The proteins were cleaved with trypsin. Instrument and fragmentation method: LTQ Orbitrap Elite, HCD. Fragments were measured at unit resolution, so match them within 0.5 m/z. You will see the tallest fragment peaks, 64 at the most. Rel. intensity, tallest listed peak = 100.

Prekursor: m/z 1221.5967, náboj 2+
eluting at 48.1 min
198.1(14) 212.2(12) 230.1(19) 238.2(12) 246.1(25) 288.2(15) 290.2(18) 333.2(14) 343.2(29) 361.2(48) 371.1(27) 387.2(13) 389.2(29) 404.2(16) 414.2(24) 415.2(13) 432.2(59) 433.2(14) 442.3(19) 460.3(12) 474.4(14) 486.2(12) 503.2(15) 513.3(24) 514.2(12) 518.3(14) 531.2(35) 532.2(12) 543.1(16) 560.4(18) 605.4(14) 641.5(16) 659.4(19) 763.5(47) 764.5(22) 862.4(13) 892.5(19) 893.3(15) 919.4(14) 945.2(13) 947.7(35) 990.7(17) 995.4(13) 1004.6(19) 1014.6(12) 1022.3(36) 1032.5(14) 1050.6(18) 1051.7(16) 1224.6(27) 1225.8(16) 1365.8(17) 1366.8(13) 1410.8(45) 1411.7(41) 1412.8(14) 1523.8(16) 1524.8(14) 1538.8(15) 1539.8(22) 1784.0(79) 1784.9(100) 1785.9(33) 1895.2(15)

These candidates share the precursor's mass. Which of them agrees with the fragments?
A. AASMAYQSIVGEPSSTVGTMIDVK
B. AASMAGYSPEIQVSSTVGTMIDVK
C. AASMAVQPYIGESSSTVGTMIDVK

Final answer: C, AASMAVQPYIGESSSTVGTMIDVK.

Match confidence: 0.99
Peaks accounted for: y(17) 13C 1784.9, y(17) 1784.0, b(5) 432.2, y(3) or b(4) 361.2, y(7) 763.5, y(14) 1410.8, y(14) 13C 1411.7, b(6) 531.2, y(18)-H2O²⁺ 947.7, b(4)-H2O or y(3)-H2O 343.2, y(12) 1224.6, y(2) 246.1, b(5)-H2O 414.2, b(6)-H2O 513.3, y(7) 13C 764.5, b(3) 230.1, y(17)²⁺ 892.5, a(10) 1004.6, b(7) 659.4, y(10) 1050.6, y(12) 13C 1225.8, y(15) 1523.8, a(5) 404.2, b(7)-H2O 641.5, a(6) 503.2, y(5) 605.4, y(15) 13C 1524.8, b(9) 919.4, b(10) 1032.5, b(5) 13C 433.2, a(4) 333.2, y(4) 474.4, y(8) 862.4, b(3)-H2O 212.2, b(10)-H2O 1014.6, b(6) 13C 532.2